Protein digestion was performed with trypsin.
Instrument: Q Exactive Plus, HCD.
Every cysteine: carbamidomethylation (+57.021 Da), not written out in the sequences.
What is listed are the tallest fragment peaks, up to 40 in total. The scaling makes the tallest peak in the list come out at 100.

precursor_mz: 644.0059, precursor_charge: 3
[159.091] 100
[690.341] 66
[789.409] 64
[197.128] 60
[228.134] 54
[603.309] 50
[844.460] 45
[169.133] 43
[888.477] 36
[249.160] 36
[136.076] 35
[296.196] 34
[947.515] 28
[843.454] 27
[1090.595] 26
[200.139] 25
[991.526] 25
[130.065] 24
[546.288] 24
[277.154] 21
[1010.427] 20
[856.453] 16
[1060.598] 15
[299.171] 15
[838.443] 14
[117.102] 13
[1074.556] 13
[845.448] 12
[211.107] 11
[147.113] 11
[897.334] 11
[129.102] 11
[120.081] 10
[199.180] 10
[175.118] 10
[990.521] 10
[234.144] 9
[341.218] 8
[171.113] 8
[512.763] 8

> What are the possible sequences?
VQASIAANTWVVSGPSQSK 99%

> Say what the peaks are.
129.102 = y1-H2O, 147.113 = y1, 159.091 = imm. W, 200.139 = a2, 211.107 = b2-NH3, 228.134 = b2, 234.144 = y2, 299.171 = b3, 546.288 = y5, 603.309 = y6, 690.341 = y7, 789.409 = y8, 838.443 = b9-H2O, 856.453 = b9, 888.477 = y9, 1074.556 = y10